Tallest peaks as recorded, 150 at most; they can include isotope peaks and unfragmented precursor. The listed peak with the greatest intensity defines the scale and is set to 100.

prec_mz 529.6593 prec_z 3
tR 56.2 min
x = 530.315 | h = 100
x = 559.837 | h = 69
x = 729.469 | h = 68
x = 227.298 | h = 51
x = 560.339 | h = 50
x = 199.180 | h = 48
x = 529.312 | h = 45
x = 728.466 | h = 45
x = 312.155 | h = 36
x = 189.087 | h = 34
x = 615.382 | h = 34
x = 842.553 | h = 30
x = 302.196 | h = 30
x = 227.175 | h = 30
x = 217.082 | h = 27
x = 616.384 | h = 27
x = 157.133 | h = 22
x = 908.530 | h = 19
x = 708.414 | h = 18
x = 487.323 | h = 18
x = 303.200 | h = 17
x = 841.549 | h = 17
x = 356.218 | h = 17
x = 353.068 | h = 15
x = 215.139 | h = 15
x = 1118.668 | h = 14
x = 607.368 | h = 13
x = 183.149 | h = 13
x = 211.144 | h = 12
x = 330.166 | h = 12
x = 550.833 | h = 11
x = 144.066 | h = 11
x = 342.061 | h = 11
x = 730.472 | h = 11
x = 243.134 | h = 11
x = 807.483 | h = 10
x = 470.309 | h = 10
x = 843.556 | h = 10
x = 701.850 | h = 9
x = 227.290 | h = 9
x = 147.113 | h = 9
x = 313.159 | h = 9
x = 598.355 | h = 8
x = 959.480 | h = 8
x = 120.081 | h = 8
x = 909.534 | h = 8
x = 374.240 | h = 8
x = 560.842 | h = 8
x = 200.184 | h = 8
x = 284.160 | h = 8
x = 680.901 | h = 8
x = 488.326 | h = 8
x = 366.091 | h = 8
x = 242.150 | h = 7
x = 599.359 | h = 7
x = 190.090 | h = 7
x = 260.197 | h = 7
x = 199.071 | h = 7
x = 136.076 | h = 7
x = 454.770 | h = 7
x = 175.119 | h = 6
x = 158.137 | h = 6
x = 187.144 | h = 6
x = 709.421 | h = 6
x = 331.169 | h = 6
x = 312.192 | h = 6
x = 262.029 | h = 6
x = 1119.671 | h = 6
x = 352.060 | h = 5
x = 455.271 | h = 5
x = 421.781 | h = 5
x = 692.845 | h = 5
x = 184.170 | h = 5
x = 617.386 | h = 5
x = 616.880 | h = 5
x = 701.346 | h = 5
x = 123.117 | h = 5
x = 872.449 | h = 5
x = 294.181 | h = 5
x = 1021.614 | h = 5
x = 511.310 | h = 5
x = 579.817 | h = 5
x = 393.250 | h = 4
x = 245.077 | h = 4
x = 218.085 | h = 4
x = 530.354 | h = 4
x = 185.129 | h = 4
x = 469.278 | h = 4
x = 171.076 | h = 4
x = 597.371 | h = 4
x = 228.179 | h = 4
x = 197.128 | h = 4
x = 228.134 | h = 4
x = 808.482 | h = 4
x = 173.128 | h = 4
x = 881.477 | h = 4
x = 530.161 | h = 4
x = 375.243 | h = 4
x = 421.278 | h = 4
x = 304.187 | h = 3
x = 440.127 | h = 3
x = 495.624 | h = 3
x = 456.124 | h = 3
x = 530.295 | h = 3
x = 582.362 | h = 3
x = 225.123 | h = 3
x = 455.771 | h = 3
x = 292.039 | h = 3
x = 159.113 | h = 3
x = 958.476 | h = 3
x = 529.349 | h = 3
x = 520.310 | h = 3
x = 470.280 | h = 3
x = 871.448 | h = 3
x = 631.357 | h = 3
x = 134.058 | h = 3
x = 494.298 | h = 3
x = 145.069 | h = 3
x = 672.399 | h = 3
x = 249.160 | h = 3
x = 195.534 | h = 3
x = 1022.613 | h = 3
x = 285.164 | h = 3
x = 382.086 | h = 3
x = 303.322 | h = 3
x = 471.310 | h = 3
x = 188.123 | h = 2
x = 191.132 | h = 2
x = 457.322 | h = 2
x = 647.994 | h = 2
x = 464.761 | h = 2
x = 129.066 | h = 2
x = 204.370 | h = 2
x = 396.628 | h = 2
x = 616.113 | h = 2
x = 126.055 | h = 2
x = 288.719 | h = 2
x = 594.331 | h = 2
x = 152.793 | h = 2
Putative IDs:
1. LLEIPLTVTHPVVR, very strong
Modifications: none | Intensity explained: 27% | Backbone bonds with an ion: 10 of 13 | Precursor neutral mass: 1585.956 Da | Termini: one end was not made by the enzyme
Matched peaks: 175.119 y1, 470.309 y4, 607.368 y5, 304.187 y5 2+, 708.414 y6, 807.483 y7, 908.530 y8, 454.770 y8 2+, 1021.614 y9, 511.310 y9 2+, 1118.668 y10, 559.837 y10 2+, 680.901 y12 2+, 227.175 b2, 356.218 b3, 550.833 y10-H2O 2+, 199.180 a2, 294.181 internal PLT-H2O, 312.192 internal PLT, 200.184 a2 isotope, 455.271 y8 2+ isotope, 455.771 y8 2+ 2nd isotope, 471.310 y4 isotope, 560.339 y10 2+ isotope, 560.842 y10 2+ 2nd isotope, 709.421 y6 isotope, 808.482 y7 isotope, 909.534 y8 isotope, 1022.613 y9 isotope, 1119.671 y10 isotope

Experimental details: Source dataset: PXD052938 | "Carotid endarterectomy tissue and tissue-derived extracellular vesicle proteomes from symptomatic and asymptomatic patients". Sampled organism(s): Homo sapiens. The proteins had been digested by trypsin. Fragmentation: HCD; instrument: Orbitrap Exploris 480.